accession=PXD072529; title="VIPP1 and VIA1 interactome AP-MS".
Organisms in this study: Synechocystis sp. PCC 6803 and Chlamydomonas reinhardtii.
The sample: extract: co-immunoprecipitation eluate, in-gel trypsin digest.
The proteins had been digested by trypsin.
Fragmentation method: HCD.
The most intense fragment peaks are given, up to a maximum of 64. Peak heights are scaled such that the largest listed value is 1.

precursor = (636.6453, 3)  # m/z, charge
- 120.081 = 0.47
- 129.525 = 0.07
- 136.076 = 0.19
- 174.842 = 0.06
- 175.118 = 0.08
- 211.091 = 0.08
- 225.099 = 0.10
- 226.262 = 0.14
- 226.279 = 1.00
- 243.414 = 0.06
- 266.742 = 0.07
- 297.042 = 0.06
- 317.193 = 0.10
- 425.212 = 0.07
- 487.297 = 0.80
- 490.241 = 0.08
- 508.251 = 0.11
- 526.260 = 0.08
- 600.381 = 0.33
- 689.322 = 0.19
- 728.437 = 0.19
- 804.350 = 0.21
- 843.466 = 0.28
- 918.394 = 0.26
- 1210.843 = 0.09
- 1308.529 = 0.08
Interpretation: HSISTYDNFDQLGLAAR (very high, 99%)
Modifications: none; Calculated monoisotopic mass: 1906.9173 Da; Mass error: -1.7 ppm; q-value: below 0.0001; Precursor neutral mass: 1906.914 Da; Order taken from the database: H1-S2, I3-S4, G13-L14
Ion assignments: y1 (175.118), y3 (317.193), y5 (487.297), y6 (600.381), y7 (728.437), y8 (843.466), b2 (225.099), b4 (425.212), b5 (526.260), b6 (689.322), b7 (804.350), b8 (918.394), b11 (1308.529), b5-H2O (508.251), imm. F (120.081), imm. Y (136.076)